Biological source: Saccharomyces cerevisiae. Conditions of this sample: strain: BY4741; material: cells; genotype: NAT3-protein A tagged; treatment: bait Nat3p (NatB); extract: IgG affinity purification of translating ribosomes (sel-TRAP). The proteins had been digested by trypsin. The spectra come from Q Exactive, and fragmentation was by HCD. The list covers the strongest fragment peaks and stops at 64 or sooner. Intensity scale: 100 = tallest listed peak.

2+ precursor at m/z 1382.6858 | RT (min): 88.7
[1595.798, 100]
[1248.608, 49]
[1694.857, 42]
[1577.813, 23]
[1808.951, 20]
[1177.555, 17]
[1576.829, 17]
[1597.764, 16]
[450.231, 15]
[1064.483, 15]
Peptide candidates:
#1 LQGEEGDLDLVSFIALDEELQSTSR | good, 90%
Theoretical neutral mass: 2763.3450 Da
Intensity explained: 70%
Bond coverage: 5 of 24
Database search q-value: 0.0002
Protein: [NU+] prion formation protein 1 (NEW1, Q08972)
Protein positions: 640-664
Species: Saccharomyces cerevisiae
Annotation:
450.231: y4
1064.483: y9
1248.608: y11 +AL
1595.798: y14 +SFI
1694.857: y15 +V